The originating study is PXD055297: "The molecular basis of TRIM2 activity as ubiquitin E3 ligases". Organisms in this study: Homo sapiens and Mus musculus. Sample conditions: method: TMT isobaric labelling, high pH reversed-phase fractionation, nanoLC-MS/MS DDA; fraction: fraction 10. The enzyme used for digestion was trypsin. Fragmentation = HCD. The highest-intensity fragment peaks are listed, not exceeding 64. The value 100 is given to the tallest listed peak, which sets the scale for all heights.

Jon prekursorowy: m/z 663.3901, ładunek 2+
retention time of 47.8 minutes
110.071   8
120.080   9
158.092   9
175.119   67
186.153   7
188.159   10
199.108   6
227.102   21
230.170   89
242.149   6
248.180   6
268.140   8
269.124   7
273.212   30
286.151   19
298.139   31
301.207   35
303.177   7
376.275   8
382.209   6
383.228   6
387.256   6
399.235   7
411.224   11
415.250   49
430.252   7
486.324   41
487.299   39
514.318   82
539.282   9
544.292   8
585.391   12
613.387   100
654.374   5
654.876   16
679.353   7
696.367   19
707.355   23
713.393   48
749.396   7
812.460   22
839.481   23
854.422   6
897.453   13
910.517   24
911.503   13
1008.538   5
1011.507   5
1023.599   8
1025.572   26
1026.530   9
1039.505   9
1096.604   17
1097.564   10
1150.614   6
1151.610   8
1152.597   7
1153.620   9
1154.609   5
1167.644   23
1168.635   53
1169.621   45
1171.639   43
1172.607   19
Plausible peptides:
* (tmt)-ANVVPEALQR - 0.99
Modifications: a TMT 6/10/11-plex tag on the N-terminus
Mass error: -0.7 ppm
Explained intensity: 67%
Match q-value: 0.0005
Neutral mass: 1324.766 Da
Residues whose order the peaks leave open: P5-E6
Fragment annotation:
158.092 → y1-NH3+
175.119 → y1+
199.108 → int(PE-CO)
227.102 → int(PE)
230.170 → tag ion
242.149 → int(LQ)
273.212 → a1+
286.151 → y2-NH3+
298.139 → int(PEA)
301.207 → b1+
303.177 → y2+
387.256 → a2+
399.235 → y3-NH3+
411.224 → int(PEAL)
415.250 → b2+
486.324 → a3+
487.299 → y4+
514.318 → b3+
539.282 → int(PEALQ)
585.391 → a4+
613.387 → b4+
654.876 → parent-NH3++
696.367 → y6-NH3+
713.393 → y6+
812.460 → y7+
839.481 → b6+
910.517 → b7+
1008.538 → y9-NH3+
1023.599 → b8+
1025.572 → y9+
Another precursor seems to contribute: (tmt)-AEGGYFGQIR/2 at m/z 663.85, with b2+ 430.252, b4+ 544.292, b5+ 707.355, b6+ 854.422, y8+ 897.453, b8+ 1039.505